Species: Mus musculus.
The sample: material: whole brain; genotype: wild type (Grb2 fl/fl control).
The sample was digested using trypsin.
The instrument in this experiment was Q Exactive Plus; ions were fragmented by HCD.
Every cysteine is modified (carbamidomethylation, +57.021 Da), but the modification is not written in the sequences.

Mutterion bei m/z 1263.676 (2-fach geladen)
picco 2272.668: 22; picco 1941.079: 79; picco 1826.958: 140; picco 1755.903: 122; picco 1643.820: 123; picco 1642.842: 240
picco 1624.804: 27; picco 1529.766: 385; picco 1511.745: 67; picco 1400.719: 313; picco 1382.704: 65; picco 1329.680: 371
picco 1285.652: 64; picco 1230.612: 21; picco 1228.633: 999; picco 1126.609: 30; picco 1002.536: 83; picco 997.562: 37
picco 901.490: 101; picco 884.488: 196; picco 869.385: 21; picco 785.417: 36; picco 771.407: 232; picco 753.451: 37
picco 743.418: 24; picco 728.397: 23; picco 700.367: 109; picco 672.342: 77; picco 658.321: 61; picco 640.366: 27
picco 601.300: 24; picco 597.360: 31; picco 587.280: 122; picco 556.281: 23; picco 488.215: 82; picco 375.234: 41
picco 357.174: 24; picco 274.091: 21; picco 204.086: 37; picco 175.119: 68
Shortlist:
#1 MGVEAVIALLEATPETPACVVSLR	good, 90%
Modified residues: only the fixed ones; Elemental formula: C110H188N28O35S2; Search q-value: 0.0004; Protein: ATP-dependent 6-phosphofructokinase, platelet type (Pfkp, Q9WUA3); Position in protein: 324-347; Observed mass: 2525.337 Da; Order not fixed by the main ion series: M1-A5, P14-E15, P17-V21, S22-L23
Assignments:
picco 2272.668: 22 (?); picco 1941.079: 79 (?); picco 1826.958: 140 (y17); picco 1755.903: 122 (?); picco 1643.820: 123 (?); picco 1642.842: 240 (y15)
picco 1624.804: 27 (?); picco 1529.766: 385 (y14); picco 1511.745: 67 (y14-H2O); picco 1400.719: 313 (y13); picco 1382.704: 65 (y13-H2O); picco 1329.680: 371 (y12)
picco 1285.652: 64 (?); picco 1230.612: 21 (?); picco 1228.633: 999 (y11); picco 1126.609: 30 (b11); picco 1002.536: 83 (y9); picco 997.562: 37 (b10)
picco 901.490: 101 (y8); picco 884.488: 196 (b9); picco 869.385: 21 (?); picco 785.417: 36 (?); picco 771.407: 232 (b8); picco 753.451: 37 (?)
picco 743.418: 24 (?); picco 728.397: 23 (?); picco 700.367: 109 (b7); picco 672.342: 77 (?); picco 658.321: 61 (?); picco 640.366: 27 (?)
picco 601.300: 24 (?); picco 597.360: 31 (?); picco 587.280: 122 (b6); picco 556.281: 23 (?); picco 488.215: 82 (b5); picco 375.234: 41 (y3)
picco 357.174: 24 (GVEA internal); picco 274.091: 21 (?); picco 204.086: 37 (?); picco 175.119: 68 (y1)